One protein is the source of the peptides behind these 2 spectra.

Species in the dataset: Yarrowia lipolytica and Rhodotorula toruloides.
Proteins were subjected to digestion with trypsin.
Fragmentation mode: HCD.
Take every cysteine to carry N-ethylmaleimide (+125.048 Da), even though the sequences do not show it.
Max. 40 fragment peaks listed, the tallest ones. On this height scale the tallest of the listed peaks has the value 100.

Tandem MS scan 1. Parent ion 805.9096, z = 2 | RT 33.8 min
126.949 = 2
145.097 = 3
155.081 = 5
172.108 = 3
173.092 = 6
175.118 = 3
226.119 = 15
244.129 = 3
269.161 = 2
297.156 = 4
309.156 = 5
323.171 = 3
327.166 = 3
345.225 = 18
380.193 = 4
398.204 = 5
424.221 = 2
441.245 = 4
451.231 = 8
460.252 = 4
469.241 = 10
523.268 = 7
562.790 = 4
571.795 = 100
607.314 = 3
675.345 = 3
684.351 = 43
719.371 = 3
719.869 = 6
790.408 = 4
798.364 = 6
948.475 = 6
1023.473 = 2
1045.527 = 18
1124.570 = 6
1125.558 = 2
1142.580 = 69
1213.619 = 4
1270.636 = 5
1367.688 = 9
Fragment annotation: 175.118 [y1+ +R] | 345.225 [y3+ +GI] | 460.252 [y4+ +N(deam)] | 719.371 [y7+ +STA] | 790.408 [y8+ +A] | 948.475 [y10+ +GT] | 1045.527 [y11+ +P] | 523.268 [y11++] | 1142.580 [y12+ +P] | 571.795 [y12++] | 1213.619 [y13+ +A] | 607.314 [y13++] | 1270.636 [y14+ +G] | 1367.688 [y15+ +P] | 684.351 [y15++] | 719.869 [y16++ +A] | 173.092 [b2+ +TA] | 244.129 [b3+ +A] | 398.204 [b5+ +PG] | 469.241 [b6+ +A] | 1124.570 [y12-H2O+] | 1125.558 [y12-NH3+] | 562.790 [y12-H2O++] | 675.345 [y15-H2O++] | 155.081 [b2-H2O+] | 226.119 [b3-H2O+] | 323.171 [b4-H2O+] | 380.193 [b5-H2O+] | 451.231 [b6-H2O+] | 145.097 [a2+] | 441.245 [a6+] | 297.156 [internal-AAPG] | 327.166 [internal-PGTA] | 424.221 [internal-PPGTA]
What it could be: {"TAAPGAPPGTASTAN(deam)GIR": 0.99}

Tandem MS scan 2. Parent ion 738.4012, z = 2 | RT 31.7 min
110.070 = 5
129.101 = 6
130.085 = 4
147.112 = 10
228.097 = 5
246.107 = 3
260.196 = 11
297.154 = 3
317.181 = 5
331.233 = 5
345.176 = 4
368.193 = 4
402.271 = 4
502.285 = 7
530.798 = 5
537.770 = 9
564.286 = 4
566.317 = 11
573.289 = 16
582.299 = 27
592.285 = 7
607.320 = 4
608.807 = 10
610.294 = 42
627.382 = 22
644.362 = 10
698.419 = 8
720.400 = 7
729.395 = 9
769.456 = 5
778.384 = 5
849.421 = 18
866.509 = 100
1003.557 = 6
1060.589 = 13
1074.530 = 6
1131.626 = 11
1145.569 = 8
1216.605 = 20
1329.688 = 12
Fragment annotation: 147.112 [y1+ +K] | 260.196 [y2+ +L] | 331.233 [y3+ +A] | 402.271 [y4+ +A] | 627.382 [y7+ +PGA] | 698.419 [y8+ +A] | 769.456 [y9+ +A] | 866.509 [y10+ +P] | 502.285 [y11++ +H] | 1060.589 [y12+ +G] | 530.798 [y12++] | 1131.626 [y13+ +A] | 566.317 [y13++] | 644.362 [y15++ +GV] | 246.107 [b3+ +STG] | 345.176 [b4+ +V] | 610.294 [b7+ +AGH] | 778.384 [b9+ +PA] | 849.421 [b10+ +A] | 1074.530 [b13+ +PGA] | 537.770 [b13++] | 1145.569 [b14+ +A] | 573.289 [b14++] | 1216.605 [b15+ +A] | 608.807 [b15++] | 1329.688 [b16+ +L] | 129.101 [y1-H2O+] | 130.085 [y1-NH3+] | 228.097 [b3-H2O+] | 592.285 [b7-H2O+] | 564.286 [b14-H2O++] | 317.181 [a4+] | 582.299 [a7+] | 729.395 [precursor-H2O++] | 297.154 [internal-AAPG] | 368.193 [internal-PGAAA] | 110.070 [imm H]
What it could be: {"STGVAGHPAAPGAAALK": 0.99}

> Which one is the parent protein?
BY PROTMAP: gi|647401328|emb|CDR47500.1| RHTO0S14e04324g1_1 [Rhodosporidium toruloides] (FGENESH: predicted gene_2.675, A0A0K3CAS6, Rhodotorula toruloides).

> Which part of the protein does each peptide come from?
TAAPGAPPGTASTANGIR (180-197), STGVAGHPAAPGAAALK (323-339).

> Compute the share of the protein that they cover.
Coverage = 35/995 residues = 4%.